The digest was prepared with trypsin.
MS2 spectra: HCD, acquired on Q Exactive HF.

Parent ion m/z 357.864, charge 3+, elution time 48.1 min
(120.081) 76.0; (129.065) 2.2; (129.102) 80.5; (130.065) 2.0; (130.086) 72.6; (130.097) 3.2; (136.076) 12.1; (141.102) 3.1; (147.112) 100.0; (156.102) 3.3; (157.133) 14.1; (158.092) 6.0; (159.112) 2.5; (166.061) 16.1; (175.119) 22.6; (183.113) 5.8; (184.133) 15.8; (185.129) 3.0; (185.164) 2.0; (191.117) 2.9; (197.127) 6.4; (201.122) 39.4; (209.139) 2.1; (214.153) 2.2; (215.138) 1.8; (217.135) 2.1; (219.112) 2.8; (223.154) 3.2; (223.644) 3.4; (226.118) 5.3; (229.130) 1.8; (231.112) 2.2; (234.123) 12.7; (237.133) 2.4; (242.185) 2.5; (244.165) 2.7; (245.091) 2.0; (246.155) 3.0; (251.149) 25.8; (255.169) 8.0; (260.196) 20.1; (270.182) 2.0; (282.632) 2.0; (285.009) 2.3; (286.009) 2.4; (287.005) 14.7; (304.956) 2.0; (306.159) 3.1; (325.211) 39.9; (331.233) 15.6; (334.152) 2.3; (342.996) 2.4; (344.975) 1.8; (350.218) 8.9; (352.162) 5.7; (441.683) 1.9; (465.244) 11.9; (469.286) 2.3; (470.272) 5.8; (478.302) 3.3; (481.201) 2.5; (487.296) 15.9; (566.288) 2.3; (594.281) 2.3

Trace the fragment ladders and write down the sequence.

From precursor m/z 357.864 and charge 3+, the neutral mass comes to 1070.570 Da.

Reading from the C-terminal end, the y series starts at water plus a proton (19.018):
y1 147.112: +128.094 = K
y2 260.196: +113.084 = L/I
y3 331.233: +71.037 = A
y4 478.302: +147.069 = F
End of the y ladder to MH+: 593.28 = an unresolved gap

b series | from N-terminus | start H+ (1.007):
b2 251.149: +250.142 = perhaps H + L/I (order unknown)
b3 350.218: +99.069 = V
b4 465.244: +115.026 = D
b5 594.281: +129.037 = E

What the steps support is {250.142}VDEFALK; they leave the rest open. Leu and Ile weigh the same, so both are written L.

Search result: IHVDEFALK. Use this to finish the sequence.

IH accounts for the 250.142 gap (calc. 250.143).
The peptide's calculated mass is 1070.576 Da.

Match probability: 0.99
Annotated peaks: {"y1+": 147.112, "y2+": 260.196, "y3+": 331.233, "y4+": 478.302, "b2+": 251.149, "b3+": 350.218, "b4+": 465.244, "b5+": 594.281, "y1-H2O+": 129.102, "y1-NH3+": 130.086, "y2-H2O+": 242.185, "a2+": 223.154, "a5+": 566.288, "int(AL-CO)": 157.133, "int(AL)": 185.129, "int(FA-CO)": 191.117, "int(HV-CO)": 209.139, "int(FA)": 219.112, "int(HV)": 237.133, "int(HVD)": 352.162, "int(HVDE)": 481.201, "imm F": 120.081}